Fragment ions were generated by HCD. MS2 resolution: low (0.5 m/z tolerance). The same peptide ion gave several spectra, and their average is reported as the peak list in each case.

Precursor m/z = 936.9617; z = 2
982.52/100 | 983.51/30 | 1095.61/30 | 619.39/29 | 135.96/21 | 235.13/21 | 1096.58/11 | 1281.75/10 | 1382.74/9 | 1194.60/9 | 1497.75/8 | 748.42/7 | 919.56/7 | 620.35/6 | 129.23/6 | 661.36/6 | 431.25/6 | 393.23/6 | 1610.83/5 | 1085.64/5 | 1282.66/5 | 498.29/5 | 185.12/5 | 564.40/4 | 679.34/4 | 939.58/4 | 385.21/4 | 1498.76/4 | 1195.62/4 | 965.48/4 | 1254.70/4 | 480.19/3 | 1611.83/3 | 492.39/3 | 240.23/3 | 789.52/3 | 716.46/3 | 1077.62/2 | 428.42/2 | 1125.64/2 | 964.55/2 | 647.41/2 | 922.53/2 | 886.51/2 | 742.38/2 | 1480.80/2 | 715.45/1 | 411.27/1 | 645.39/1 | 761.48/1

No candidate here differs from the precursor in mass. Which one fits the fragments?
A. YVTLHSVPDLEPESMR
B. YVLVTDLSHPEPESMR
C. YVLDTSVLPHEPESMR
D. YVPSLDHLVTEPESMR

Choose C, YVLDTSVLPHEPESMR.

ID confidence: 99%
What each peak is:
ion	m/z
a2	235.13
y3	393.23
a5	564.40
y5	619.39
y5 M+1	620.35
b6-H2O	661.36
b6	679.34
y6	748.42
y8-H2O	964.55
y8-NH3	965.48
y8	982.52
y8 M+1	983.51
y9-H2O	1077.62
y9	1095.61
y9 M+1	1096.58
b10	1125.64
y10	1194.60
y10 M+1	1195.62
b11	1254.70
y11	1281.75
y11 M+1	1282.66
y12	1382.74
b13	1480.80
y13	1497.75
y13 M+1	1498.76
y14	1610.83
y14 M+1	1611.83